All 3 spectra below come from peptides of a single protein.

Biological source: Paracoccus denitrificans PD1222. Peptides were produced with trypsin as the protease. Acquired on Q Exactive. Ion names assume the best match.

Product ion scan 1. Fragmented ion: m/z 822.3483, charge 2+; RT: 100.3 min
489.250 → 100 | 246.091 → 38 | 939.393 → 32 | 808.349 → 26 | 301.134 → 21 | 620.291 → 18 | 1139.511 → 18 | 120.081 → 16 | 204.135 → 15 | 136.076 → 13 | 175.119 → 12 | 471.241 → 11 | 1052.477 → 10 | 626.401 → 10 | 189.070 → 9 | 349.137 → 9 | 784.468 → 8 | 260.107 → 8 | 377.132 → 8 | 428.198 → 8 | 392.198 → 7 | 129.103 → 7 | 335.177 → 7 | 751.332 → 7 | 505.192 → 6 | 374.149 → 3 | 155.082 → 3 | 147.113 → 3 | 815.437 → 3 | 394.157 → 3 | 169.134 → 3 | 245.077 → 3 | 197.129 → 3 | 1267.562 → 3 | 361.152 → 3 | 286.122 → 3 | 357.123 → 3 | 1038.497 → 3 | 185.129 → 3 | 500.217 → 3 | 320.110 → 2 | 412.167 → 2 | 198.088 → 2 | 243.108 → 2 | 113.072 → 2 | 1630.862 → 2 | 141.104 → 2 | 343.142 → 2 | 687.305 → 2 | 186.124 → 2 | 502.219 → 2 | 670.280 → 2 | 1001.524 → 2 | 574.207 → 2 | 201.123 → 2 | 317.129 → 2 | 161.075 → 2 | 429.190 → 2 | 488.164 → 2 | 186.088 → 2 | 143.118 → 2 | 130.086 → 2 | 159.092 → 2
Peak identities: y1 +K 147.113, y2 +G 204.135, y3 +M 335.177, y4 +G 392.198, y5 +P 489.250, y6 +M 620.291, y7 +M 751.332, y8 +G 808.349, y9 +M 939.393, y10 +I 1052.477, y11 +S 1139.511, y12 +Q 1267.562, b2 +MG 189.070, b3 +G 246.091, b4 +M 377.132, b5 +Q 505.192, y1-H2O 129.103, y1-NH3 130.086, y2-H2O 186.124, b5-NH3 488.164, a2 161.075, a4 349.137, int PG 155.082, int SI 201.123, int MQ 260.107, int MPG 286.122, int GMQ 317.129, int MGM 320.110, int PGMG 343.142, int GGMQ 374.149
Candidates:
#1 MGGMQSIMGMMPGMGK (high, 99%)

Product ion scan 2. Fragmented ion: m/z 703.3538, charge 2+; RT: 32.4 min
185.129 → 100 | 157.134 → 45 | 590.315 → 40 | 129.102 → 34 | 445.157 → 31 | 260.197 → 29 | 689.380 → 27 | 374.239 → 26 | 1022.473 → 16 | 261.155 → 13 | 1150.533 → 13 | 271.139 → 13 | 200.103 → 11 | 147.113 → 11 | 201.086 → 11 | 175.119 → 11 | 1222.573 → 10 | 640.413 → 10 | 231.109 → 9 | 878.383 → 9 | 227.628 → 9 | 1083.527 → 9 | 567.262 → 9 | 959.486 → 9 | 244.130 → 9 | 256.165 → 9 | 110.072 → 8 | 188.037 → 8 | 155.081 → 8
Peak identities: y1 +K 147.113, y2 +N 261.155, y3 +L 374.239, y5 +SE 590.315, y6 +V 689.380, y9 +GM[Oxidation]E 1022.473, y11 +GA 1150.533, b2 +IA 185.129, b3 +A 256.165, y1-H2O 129.102, y2-NH3 244.130, y11-NH3^2 567.262, a2 157.134, int AAG 200.103, int AAGA 271.139
Candidates:
#1 IAAGAGM[Oxidation]EVSELNK (high, 99%)

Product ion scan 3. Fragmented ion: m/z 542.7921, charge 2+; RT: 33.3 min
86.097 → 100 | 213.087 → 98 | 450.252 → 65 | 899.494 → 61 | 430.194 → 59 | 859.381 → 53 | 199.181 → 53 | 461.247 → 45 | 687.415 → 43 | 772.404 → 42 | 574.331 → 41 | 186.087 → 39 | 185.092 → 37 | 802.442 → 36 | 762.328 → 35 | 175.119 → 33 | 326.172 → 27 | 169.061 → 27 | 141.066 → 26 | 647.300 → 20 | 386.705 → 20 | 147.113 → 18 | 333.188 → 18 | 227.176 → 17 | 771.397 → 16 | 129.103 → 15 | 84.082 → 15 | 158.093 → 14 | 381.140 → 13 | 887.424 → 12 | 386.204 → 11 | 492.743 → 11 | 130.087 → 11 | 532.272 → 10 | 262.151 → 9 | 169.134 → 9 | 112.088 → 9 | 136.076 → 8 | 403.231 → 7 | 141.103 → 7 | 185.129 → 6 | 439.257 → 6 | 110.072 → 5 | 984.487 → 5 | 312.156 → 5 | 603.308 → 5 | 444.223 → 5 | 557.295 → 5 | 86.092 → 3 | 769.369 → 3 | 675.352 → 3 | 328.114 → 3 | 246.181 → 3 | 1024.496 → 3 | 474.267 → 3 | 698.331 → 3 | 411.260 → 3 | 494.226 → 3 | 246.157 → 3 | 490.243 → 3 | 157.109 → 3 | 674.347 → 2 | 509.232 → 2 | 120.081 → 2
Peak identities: y1 +R 175.119, y2 +S 262.151, y3 +A 333.188, y4 +Q 461.247, y5 +L 574.331, y6 +L 687.415, y7 +D 802.442, y8 +P 899.494, y8^2 450.252, b2 +AN 186.087, y1-H2O 157.109, y4-NH3 444.223, b2-NH3 169.061, b4-NH3 381.140, b5-NH3 494.226, a2 158.093, int PD-CO 185.092, int PD 213.087, int PDL 326.172, imm. L/I 86.097, imm. R-NH3 112.088
Candidates:
#1 ANPDLLQASR (high, 99%)
Looks chimeric with: LLPDDEVER/2 at m/z 543.27, with b2 227.176, y3 403.231, b4 439.257, y4 532.272, y5 647.300, y6 762.328, y7 859.381

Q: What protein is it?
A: Signal recognition particle protein (ffh, A1B8V0).

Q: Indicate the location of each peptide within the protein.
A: MGGMQSIMGMMPGMGK (344-359), ANPDLLQASR (390-399), IAAGAGMEVSELNK (403-416).

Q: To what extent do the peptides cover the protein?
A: Covered residues: 40/498 (8%).